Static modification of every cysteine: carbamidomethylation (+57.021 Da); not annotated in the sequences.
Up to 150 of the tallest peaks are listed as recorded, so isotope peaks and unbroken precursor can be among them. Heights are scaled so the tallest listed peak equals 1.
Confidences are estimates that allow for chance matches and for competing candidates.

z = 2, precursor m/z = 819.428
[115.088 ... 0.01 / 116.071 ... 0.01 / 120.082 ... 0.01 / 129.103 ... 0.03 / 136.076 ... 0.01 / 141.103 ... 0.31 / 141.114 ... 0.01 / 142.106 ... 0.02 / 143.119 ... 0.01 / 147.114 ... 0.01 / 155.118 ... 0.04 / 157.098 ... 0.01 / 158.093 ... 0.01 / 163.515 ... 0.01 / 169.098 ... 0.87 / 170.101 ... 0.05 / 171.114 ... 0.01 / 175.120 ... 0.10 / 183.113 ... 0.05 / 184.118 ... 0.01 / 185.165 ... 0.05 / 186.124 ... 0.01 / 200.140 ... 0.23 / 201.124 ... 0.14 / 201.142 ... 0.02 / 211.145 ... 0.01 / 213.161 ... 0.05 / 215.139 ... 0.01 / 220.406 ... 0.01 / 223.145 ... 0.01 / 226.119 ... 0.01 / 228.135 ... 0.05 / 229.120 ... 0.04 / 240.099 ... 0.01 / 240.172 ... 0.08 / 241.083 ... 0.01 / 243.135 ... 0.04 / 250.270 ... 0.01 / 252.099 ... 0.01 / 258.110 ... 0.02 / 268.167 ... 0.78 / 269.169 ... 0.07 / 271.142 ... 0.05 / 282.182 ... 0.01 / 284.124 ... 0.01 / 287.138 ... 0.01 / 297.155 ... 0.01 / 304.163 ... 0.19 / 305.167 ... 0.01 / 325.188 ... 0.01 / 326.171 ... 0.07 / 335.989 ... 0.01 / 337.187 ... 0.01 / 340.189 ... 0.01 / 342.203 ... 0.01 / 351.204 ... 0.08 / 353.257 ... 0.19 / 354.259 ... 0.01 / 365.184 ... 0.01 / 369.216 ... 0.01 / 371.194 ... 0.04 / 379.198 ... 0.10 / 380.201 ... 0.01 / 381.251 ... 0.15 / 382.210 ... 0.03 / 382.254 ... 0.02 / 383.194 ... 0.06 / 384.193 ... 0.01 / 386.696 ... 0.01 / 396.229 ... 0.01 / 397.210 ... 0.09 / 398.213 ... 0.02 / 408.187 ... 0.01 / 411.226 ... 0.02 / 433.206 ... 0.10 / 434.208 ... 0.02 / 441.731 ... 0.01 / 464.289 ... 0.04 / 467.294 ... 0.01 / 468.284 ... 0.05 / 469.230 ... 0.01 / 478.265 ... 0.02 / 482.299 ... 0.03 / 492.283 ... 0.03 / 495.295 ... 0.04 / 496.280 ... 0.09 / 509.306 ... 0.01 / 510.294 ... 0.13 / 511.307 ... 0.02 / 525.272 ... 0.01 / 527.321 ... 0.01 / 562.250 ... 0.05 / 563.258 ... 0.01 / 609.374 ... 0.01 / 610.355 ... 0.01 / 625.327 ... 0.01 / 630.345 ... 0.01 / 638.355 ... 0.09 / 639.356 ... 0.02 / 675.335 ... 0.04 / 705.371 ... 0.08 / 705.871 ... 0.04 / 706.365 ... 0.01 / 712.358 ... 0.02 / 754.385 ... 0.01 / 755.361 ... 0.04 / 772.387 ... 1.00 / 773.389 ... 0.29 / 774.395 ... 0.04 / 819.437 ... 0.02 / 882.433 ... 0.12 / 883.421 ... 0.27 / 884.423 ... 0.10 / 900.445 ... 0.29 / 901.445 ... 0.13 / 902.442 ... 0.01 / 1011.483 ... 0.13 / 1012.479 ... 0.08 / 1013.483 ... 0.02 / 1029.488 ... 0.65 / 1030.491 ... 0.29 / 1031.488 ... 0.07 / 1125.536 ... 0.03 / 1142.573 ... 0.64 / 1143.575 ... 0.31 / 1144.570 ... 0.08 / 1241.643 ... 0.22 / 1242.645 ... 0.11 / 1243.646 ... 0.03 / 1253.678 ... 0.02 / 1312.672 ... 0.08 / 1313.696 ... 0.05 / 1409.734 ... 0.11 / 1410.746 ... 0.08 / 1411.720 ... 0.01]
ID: N[Deamidated]IPAVIEQPLEEER
How sure: 0.99
Modified residues: deamidation on N1; Monoisotopic mass: 1636.8308 Da
Assignments:
141.103 internal PA-CO
142.106 internal PA-CO iso1
143.119 internal AV-CO
158.093 y1-NH3+
169.098 internal PA
170.101 internal PA iso1
171.114 internal AV
175.120 y1+
185.165 internal VI-CO
201.124 a2+
211.145 internal IP
213.161 internal VI
215.139 internal IE-CO
226.119 internal QP
229.120 b2+
240.099 internal EQ-H2O
243.135 internal IE
258.110 internal EQ
268.167 internal PAV
269.169 internal PAV iso1
282.182 internal IPA
287.138 y2-NH3+
304.163 y2+
305.167 y2+ iso1
326.171 b3+
340.189 internal PLE
342.203 internal VIE
369.216 a4+
371.194 internal IEQ
379.198 b4-H2O+
380.201 b4-H2O+ iso1
381.251 internal IPAV
382.254 internal IPAV iso1
397.210 b4+
398.213 b4+ iso1
433.206 y3+
434.208 y3+ iso1
468.284 a5+
469.230 internal PLEE
478.265 b5-H2O+
496.280 b5+
510.294 internal PAVIE
562.250 y4+
563.258 y4+ iso1
638.355 internal PAVIEQ
639.356 internal PAVIEQ iso1
675.335 y5+
705.371 y12++
705.871 y12++ iso1
755.361 y6-NH3+
772.387 y6+
773.389 y6+ iso1
774.395 y6+ iso2
882.433 y7-H2O+
883.421 y7-NH3+
884.423 y7-NH3+ iso1
900.445 y7+
901.445 y7+ iso1
902.442 y7+ iso2
1011.483 y8-H2O+
1012.479 y8-H2O+ iso1
1013.483 y8-H2O+ iso2
1029.488 y8+
1030.491 y8+ iso1
1031.488 y8+ iso2
1142.573 y9+
1143.575 y9+ iso1
1144.570 y9+ iso2
1241.643 y10+
1242.645 y10+ iso1
1243.646 y10+ iso2
1312.672 y11+
1409.734 y12+
1410.746 y12+ iso1

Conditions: Material from Homo sapiens was analysed. Digestion: trypsin. MS2 fragmentation method: HCD.